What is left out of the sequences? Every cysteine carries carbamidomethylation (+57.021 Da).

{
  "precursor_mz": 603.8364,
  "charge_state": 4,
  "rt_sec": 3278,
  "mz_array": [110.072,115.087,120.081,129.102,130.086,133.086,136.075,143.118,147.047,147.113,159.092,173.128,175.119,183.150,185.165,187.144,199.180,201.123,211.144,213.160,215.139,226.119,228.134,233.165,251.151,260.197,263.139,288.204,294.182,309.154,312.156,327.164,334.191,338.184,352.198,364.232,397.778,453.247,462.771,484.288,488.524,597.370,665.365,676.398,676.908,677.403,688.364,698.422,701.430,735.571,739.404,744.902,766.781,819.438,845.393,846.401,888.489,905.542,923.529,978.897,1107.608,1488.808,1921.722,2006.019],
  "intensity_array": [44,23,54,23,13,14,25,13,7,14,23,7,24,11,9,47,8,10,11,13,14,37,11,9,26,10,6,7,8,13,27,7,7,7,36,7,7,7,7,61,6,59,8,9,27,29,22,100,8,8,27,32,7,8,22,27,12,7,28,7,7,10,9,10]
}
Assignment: TLHTTASNWLHLIPQTLSHLK selected as M+1 - fairly high
Modifications: none | Calculated mass: 2410.3121 Da | Bond coverage: 10 of 20 | Protein: Cytoplasmic dynein 1 heavy chain 1 (DYNC1H1, Q14204) | Position in protein: 4379-4399 | Species: Homo sapiens | Measured neutral mass: 2411.316 Da (M+1 peak)
Ion assignments: 698.422 y6+, 484.288 y4+, 597.370 y5+, 187.144 a2+, 110.072 Imm-H, 226.119 int. PQ, 352.198 b3+, 744.902 b13++, 923.529 y8+, 251.151 int. LH, 129.102 y1-H2O+, 159.092 Imm-W, 688.364 b12++, 147.113 y1+, 215.139 b2+, 130.086 y1-NH3+, 309.154 int. PQT-H2O, 183.150 int. IP-CO, 211.144 int. IP, 1488.808 b13+, 260.197 y2+, 201.123 int. LS, 453.247 b4+, 173.128 int. LS-CO, 327.164 int. PQT, 338.184 int. LSH, 364.232 int. LHL, 334.191 b3-H2O+

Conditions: The sample under study is from Homo sapiens. The protease here was trypsin. Tandem mass spectra were obtained by HCD.